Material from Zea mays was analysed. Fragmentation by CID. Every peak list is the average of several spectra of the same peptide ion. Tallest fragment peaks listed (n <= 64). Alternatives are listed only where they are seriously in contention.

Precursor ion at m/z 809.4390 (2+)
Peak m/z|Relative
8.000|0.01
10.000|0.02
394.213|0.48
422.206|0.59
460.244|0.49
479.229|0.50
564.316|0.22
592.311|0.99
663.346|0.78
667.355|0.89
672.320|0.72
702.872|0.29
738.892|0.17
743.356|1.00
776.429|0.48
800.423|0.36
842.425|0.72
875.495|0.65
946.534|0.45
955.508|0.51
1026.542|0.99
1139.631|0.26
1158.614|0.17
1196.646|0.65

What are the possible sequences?
1. AAAAHGIALVAPDTSPR | near certain

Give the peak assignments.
{"743.36": "y7", "592.31": "b7", "1026.54": "y10", "667.36": "y13²⁺", "663.35": "b8", "672.32": "y6", "842.43": "y8", "875.50": "b10", "1196.65": "y12", "422.21": "b5", "955.51": "y9", "479.23": "b6", "460.24": "y4", "394.21": "a5", "776.43": "b9", "946.53": "b11", "800.42": "prec-H2O²⁺", "702.87": "y14²⁺", "1139.63": "y11", "564.32": "a7", "1158.61": "b13"}